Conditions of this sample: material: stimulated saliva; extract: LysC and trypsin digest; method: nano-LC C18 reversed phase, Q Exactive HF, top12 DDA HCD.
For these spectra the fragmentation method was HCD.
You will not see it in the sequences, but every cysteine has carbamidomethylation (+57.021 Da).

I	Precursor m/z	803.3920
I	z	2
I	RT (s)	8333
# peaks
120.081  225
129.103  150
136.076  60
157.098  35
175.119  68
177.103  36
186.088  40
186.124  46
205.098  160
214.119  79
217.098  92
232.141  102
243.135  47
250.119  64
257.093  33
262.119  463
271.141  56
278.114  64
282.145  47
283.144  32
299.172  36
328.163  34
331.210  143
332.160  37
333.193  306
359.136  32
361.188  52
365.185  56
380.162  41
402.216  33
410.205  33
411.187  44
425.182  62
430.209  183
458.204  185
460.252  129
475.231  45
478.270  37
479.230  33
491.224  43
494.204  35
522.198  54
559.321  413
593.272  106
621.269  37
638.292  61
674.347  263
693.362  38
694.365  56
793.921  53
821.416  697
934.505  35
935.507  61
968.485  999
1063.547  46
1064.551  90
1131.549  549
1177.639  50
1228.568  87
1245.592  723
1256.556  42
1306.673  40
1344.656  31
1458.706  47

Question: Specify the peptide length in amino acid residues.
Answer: 14 residues.

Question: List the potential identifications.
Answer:
#1 FGGVNYFFDVEVGR | 99%

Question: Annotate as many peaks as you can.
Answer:
175.119 → y1
232.141 → y2
331.210 → y3
460.252 → y4
559.321 → y5
674.347 → y6
821.416 → y7
968.485 → y8
1131.549 → y9
1245.592 → y10
1344.656 → y11
1458.706 → y13
205.098 → b2
262.119 → b3
361.188 → b4
475.231 → b5
638.292 → b6
1228.568 → y10-NH3
458.204 → b5-NH3
621.269 → b6-NH3
177.103 → a2
333.193 → a4
129.103 → internal-GV-CO
157.098 → internal-GV
186.124 → internal-VN-CO
214.119 → internal-VN
250.119 → internal-NY-CO
271.141 → internal-GVN
278.114 → internal-NY
328.163 → internal-GGVN
425.182 → internal-NYF
120.081 → imm. F
136.076 → imm. Y

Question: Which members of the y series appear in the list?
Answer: y1, y2, y3, y4, y5, y6, y7, y8, y9, y10, y11 and y13.